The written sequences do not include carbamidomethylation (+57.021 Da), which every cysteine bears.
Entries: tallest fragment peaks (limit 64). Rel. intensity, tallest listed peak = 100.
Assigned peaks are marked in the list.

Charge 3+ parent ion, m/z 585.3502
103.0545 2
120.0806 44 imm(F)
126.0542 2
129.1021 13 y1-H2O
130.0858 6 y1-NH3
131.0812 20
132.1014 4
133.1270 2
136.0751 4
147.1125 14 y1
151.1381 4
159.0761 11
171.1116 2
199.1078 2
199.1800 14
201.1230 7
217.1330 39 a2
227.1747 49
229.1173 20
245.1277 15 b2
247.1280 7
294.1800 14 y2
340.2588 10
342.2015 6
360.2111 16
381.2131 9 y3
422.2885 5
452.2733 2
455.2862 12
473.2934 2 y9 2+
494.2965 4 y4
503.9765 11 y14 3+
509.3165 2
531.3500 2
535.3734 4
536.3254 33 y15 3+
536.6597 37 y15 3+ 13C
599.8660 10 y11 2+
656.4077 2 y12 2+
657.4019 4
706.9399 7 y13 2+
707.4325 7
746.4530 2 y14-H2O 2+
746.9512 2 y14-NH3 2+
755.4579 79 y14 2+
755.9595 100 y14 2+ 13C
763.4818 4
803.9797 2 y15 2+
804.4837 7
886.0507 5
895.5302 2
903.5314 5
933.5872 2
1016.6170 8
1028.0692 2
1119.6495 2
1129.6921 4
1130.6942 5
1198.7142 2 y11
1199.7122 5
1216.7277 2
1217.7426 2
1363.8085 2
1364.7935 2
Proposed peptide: FPPTLPRPAVAILSFK, high, 99%
Monoisotopic mass: 1753.0291 Da
Error: -0.2 ppm
Bond coverage: 10 of 15
Source protein: WD repeat and HMG-box DNA-binding protein 1 (WDHD1, O75717)
Position in protein: 697-712
Taxon: Homo sapiens
Precursor neutral mass: 1753.029 Da

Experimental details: Organism of origin: Homo sapiens. Sample details: extract: whole proteome; method: triplex SILAC (light/medium/heavy), basic reversed-phase fractionation, Q Exactive; silac mix: light lenalidomide 1 uM, medium lenalidomide 10 uM, heavy DMSO; fraction: 10. The digestion used trypsin. Frag. method: HCD.